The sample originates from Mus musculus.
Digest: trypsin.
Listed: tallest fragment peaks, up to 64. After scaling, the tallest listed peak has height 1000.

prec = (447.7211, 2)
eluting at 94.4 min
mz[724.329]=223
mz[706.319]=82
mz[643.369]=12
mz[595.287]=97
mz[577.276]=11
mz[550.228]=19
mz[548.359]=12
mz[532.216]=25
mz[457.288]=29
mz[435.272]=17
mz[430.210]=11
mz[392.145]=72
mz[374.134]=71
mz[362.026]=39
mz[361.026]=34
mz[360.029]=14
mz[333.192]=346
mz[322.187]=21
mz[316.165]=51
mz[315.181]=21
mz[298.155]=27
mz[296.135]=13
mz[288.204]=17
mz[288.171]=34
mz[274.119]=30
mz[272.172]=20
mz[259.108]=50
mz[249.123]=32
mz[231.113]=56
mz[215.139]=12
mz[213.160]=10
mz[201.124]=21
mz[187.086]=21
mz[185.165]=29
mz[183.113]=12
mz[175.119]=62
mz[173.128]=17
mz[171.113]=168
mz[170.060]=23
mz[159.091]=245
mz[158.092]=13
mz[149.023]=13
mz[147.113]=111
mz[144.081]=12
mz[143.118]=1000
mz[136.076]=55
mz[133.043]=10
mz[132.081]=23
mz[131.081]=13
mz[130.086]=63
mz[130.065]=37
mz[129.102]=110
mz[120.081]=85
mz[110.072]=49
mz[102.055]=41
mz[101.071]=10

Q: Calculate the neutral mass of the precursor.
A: The calculation (m/z − 1.00728) × 2 returns 893.428 Da.

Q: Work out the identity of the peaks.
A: 147.113 is y1 +K; 333.192 is y2 +W; 595.287 is y4 +FD; 724.329 is y5 +E; 171.113 is b2 +GI; 129.102 is y1-H2O; 130.086 is y1-NH3; 315.181 is y2-H2O; 316.165 is y2-NH3; 430.210 is y3-H2O; 577.276 is y4-H2O; 706.319 is y5-H2O; 143.118 is a2; 374.134 is internal EFD-H2O; 392.145 is internal EFD; 102.055 is immonium E; 120.081 is immonium F; 159.091 is immonium W

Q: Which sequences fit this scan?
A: GIEFDWK - 95%

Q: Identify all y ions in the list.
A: y1, y2, y4 and y5.

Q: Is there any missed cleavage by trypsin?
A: None present.

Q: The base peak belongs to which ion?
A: What appears at m/z 143.118 is a2, namely the first 2 residues (GI), charge 1+, minus CO.